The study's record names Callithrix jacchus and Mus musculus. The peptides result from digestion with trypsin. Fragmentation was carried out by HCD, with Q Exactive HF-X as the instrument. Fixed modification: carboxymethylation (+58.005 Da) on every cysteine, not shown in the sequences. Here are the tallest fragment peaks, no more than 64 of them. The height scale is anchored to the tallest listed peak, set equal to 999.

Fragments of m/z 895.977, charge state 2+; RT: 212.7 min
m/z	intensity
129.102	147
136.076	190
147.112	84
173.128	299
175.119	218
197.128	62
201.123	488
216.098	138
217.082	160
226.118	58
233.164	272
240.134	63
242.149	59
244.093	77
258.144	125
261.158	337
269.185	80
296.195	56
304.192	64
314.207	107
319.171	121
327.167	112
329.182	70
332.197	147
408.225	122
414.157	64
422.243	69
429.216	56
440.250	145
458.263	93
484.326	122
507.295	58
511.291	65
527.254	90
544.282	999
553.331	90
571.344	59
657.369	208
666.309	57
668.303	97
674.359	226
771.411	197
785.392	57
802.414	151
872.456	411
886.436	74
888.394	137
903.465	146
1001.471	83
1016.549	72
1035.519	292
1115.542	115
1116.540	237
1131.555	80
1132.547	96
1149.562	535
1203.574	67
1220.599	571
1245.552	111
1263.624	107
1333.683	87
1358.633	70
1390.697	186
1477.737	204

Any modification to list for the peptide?
Modifications to report: none.

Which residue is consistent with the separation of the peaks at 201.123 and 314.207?
They sit 113.084 apart, and that matches leucine or isoleucine (L/I) (residue mass 113.084).

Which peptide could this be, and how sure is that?
- SLLSGLANYTNLPQGSR (0.99)

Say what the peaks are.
{"136.076": "imm Y", "173.128": "a(2)", "175.119": "y(1)", "201.123": "b(2)", "216.098": "internal TN", "226.118": "internal PQ", "240.134": "internal LSG-H2O", "242.149": "internal GLA", "258.144": "internal LSG", "296.195": "b(3)-H2O", "314.207": "b(3)", "319.171": "y(3)", "329.182": "internal TNL", "429.216": "y(4)-H2O", "440.250": "b(5)-H2O", "458.263": "b(5)", "527.254": "y(5)-NH3", "544.282": "y(5)", "553.331": "b(6)-H2O", "571.344": "b(6)", "657.369": "y(6)", "771.411": "y(7)", "872.456": "y(8)", "1035.519": "y(9)", "1131.555": "y(10)-H2O", "1149.562": "y(10)", "1203.574": "y(11)-NH3", "1220.599": "y(11)", "1333.683": "y(12)", "1390.697": "y(13)", "1477.737": "y(14)"}

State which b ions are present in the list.
b2, b3, b5 and b6.

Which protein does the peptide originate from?
Solute carrier family 12 member 5 (Slc12a5, Q91V14, Mus musculus), residues 83 to 99; the same sequence is also encoded elsewhere (other genes: 1).